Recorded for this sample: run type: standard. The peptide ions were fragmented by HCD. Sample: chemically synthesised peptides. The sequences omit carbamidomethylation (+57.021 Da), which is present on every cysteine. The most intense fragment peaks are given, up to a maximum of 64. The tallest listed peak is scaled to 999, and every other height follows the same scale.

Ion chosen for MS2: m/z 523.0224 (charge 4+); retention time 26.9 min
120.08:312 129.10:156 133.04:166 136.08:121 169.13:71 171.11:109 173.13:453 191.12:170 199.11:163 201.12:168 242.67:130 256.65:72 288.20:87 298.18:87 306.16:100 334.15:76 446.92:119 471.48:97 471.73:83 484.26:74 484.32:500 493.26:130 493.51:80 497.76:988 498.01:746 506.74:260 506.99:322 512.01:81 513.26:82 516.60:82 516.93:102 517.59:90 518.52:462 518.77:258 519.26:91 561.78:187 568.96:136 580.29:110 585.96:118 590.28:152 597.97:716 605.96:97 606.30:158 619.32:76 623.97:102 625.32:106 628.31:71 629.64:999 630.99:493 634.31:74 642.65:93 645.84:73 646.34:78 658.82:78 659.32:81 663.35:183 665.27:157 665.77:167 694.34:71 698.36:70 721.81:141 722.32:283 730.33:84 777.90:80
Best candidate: TPVSSLRPEPPETGESHLR (99%)
Elemental formula: C89H145N27O31 | Calculated monoisotopic mass: 2088.0600 Da | Error: +0.2 ppm | Backbone bonds with an ion: 10 of 18 | Precursor neutral mass: 2088.060 Da | Order not shown by the fragments: S5-E9, P11-E12, G14-E15, S16-H17, L18-R19
Assignments: 171.11 is a(2), 199.11 is b(2), 256.65 is y(4)²⁺, 288.20 is y(2), 298.18 is b(3), 484.26 is b(9)²⁺, 497.76 is y(18)⁴⁺, 498.01 is y(18)⁴⁺ 13C, 513.26 is y(9)²⁺, 518.52 is precursor-H2O⁴⁺, 518.77 is precursor-H2O⁴⁺ 13C, 561.78 is y(10)²⁺, 568.96 is y(15)³⁺, 597.97 is y(16)³⁺, 630.99 is y(17)³⁺, 645.84 is b(12)²⁺, 646.34 is b(12)²⁺ 13C, 663.35 is y(18)³⁺, 698.36 is y(6)